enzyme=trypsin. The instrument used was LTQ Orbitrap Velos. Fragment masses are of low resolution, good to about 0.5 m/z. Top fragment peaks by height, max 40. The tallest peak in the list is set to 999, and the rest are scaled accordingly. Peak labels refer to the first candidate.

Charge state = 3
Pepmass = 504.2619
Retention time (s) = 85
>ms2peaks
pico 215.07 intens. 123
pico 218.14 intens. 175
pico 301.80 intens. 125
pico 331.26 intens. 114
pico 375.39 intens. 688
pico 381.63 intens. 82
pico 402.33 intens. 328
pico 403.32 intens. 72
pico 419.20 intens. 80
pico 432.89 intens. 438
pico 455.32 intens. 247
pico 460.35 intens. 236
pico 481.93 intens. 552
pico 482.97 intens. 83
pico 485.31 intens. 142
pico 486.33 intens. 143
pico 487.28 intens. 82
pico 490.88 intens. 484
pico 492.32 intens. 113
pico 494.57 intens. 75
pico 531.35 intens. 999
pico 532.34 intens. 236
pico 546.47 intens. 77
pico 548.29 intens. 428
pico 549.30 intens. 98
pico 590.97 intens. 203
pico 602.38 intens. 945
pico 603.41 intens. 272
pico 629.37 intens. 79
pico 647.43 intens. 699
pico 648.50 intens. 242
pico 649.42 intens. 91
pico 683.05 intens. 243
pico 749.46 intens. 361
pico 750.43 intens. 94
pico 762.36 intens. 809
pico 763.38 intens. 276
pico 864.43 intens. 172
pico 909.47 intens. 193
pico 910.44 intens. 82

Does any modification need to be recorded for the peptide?
No, none.

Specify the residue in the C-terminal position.
Lysine, K.

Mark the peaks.
218.14 -> y2, 331.26 -> y3, 402.33 -> y4, 531.35 -> y5, 602.38 -> y6, 301.80 -> y6++, 749.46 -> y7, 375.39 -> y7++, 864.43 -> y8, 432.89 -> y8++, 215.07 -> b2, 419.20 -> b4, 548.29 -> b5, 762.36 -> b7, 381.63 -> b7++, 909.47 -> b8, 455.32 -> b8++, 490.88 -> b9++, 590.97 -> b11++, 683.05 -> b13++, 629.37 -> b6-H2O, 481.93 -> b9-H2O++, 546.47 -> b10-H2O++, 647.43 -> b12++ or b6, 403.32 -> y4 isotope, 532.34 -> y5 isotope, 549.30 -> b5 isotope, 603.41 -> y6 isotope, 750.43 -> y7 isotope, 763.38 -> b7 isotope, 910.44 -> b8 isotope

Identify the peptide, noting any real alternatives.
LTGFEVDFAEALAK
Confidence: confident, 99%